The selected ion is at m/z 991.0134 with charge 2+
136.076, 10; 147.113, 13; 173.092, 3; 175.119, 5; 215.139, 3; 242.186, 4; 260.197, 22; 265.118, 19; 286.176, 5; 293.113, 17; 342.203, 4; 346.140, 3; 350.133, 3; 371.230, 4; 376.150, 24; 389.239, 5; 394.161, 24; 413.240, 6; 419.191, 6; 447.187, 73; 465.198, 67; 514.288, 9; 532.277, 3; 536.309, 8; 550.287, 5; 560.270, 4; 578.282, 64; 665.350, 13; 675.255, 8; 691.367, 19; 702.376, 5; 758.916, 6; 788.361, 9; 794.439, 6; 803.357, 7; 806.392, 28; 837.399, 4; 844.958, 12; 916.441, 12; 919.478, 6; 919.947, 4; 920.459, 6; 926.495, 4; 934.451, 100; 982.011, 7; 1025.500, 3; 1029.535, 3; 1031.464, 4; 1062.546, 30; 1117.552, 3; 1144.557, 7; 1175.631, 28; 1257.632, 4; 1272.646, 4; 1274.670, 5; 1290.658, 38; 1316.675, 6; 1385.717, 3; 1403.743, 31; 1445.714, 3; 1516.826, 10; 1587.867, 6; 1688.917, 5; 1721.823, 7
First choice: no reliable match

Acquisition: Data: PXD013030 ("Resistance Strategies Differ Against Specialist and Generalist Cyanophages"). Recorded for this sample: organism: Synechococcus; treatment: cyanophage infection. The protein sample was treated with trypsin for digestion. MS instrument: Q Exactive | fragmentation: HCD.